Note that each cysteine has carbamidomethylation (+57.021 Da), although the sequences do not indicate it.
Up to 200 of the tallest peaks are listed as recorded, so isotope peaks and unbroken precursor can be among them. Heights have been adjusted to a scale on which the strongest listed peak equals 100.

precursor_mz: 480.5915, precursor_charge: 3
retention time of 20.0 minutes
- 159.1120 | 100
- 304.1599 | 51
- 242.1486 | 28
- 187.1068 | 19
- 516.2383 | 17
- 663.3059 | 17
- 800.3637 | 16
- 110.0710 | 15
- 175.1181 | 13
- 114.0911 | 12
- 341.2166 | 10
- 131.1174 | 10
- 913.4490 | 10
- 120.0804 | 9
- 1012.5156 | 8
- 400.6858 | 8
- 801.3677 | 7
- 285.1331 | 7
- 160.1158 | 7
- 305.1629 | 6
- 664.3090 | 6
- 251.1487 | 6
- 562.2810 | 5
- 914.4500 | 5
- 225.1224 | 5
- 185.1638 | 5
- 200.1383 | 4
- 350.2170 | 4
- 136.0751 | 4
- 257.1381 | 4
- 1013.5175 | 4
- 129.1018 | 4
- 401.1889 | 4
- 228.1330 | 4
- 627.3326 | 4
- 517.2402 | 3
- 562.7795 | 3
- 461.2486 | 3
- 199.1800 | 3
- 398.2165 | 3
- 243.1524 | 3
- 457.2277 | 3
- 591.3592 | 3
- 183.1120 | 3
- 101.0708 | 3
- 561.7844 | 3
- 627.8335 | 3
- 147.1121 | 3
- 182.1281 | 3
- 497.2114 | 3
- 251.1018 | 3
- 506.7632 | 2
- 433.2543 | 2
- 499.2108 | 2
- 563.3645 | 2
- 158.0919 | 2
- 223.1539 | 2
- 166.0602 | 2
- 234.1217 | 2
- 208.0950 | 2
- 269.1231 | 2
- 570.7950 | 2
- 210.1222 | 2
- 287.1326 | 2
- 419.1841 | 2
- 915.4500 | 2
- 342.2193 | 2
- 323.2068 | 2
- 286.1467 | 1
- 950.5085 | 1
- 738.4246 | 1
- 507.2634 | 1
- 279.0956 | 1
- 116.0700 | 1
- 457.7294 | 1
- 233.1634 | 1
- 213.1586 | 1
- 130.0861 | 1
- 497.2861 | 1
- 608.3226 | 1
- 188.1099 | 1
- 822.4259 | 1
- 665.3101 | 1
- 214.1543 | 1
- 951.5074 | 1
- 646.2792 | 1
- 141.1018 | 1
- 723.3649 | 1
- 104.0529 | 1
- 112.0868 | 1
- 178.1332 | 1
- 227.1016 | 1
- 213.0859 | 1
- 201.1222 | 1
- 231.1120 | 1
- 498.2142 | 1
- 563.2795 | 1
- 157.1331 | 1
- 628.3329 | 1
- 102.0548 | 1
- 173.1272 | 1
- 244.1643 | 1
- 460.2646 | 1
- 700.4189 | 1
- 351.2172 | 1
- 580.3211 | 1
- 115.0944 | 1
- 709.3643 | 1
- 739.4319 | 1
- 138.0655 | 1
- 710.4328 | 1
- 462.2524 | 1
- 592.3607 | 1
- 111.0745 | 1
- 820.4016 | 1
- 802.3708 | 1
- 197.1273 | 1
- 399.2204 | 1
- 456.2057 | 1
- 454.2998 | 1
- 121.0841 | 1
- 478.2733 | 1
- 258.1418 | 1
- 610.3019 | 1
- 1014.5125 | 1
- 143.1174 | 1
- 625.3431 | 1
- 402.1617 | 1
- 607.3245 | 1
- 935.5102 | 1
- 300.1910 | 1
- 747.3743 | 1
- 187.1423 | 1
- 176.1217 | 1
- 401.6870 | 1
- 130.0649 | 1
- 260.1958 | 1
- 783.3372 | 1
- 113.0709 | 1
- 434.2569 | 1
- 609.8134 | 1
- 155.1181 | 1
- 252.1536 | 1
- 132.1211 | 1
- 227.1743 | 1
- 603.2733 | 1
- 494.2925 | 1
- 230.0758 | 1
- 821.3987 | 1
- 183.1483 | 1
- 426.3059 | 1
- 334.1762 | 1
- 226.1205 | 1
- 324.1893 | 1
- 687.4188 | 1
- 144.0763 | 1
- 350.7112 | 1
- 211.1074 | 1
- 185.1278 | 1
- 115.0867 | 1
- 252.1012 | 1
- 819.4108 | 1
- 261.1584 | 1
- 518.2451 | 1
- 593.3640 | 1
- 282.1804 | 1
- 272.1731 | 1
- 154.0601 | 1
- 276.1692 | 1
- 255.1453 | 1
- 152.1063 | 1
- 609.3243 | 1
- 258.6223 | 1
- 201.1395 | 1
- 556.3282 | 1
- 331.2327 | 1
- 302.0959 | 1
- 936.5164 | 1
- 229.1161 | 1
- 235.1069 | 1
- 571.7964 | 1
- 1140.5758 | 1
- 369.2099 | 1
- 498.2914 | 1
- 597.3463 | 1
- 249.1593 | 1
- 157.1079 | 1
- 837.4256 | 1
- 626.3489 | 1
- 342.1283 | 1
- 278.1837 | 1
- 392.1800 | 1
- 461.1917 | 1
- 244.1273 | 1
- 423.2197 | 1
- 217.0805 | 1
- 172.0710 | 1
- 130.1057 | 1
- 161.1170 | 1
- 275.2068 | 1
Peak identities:
175.1181: y1
304.1599: y2
419.1841: y3
516.2383: y4
258.6223: y4++
663.3059: y5
800.3637: y6
400.6858: y6++
913.4490: y7
457.2277: y7++
1012.5156: y8
506.7632: y8++
1140.5758: y9
570.7950: y9++
627.3326: y10++
187.1068: b2
300.1910: b3
157.1079: y1-H2O
158.0919: y1-NH3
286.1467: y2-H2O
287.1326: y2-NH3
402.1617: y3-NH3
499.2108: y4-NH3
646.2792: y5-NH3
783.3372: y6-NH3
561.7844: y9-H2O++
562.2810: y9-NH3++
282.1804: b3-H2O
159.1120: a2
185.1638: internal VL-CO
200.1383: internal QV-CO
213.0859: internal PD
213.1586: internal VL
214.1543: internal LQ-CO
223.1539: internal LH-CO
228.1330: internal QV
242.1486: internal LQ
251.1487: internal LH
257.1381: internal HF-CO
285.1331: internal HF
341.2166: internal VLQ
342.1283: internal PDE
350.2170: internal VLH
398.2165: internal LHF
454.2998: internal LQVL
478.2733: internal QVLH
497.2114: internal HFPD
497.2861: internal VLHF
101.0708: immonium Q
102.0548: immonium E
110.0710: immonium H
112.0868: immonium R-NH3
120.0804: immonium F
111.0745: immonium H isotope
121.0841: immonium F isotope
160.1158: a2 isotope
161.1170: a2 2nd isotope
176.1217: y1 isotope
188.1099: b2 isotope
201.1395: internal QV-CO isotope
243.1524: internal LQ isotope
252.1536: internal LH isotope
258.1418: internal HF-CO isotope
305.1629: y2 isotope
342.2193: internal VLQ isotope
351.2172: internal VLH isotope
399.2204: internal LHF isotope
401.1889: y6++ isotope
401.6870: y6++ 2nd isotope
457.7294: y7++ isotope
498.2142: internal HFPD isotope
498.2914: internal VLHF isotope
507.2634: y8++ isotope
517.2402: y4 isotope
518.2451: y4 2nd isotope
562.7795: y9-NH3++ isotope
563.2795: y9-NH3++ 2nd isotope
627.8335: y10++ isotope
628.3329: y10++ 2nd isotope
664.3090: y5 isotope
665.3101: y5 2nd isotope
801.3677: y6 isotope
802.3708: y6 2nd isotope
914.4500: y7 isotope
915.4500: y7 2nd isotope
1013.5175: y8 isotope
1014.5125: y8 2nd isotope
Proposed peptides: {"SVLQVLHFPDER": "firm, 99%"}
Calculated mass: 1438.7569 Da; Mass error: -2.9 ppm; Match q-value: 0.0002; Neutral mass: 1438.753 Da; Order not shown by the fragments: S1-V2

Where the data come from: Digestion was done with trypsin. Precursors were fragmented using HCD; instrument: Q Exactive HF.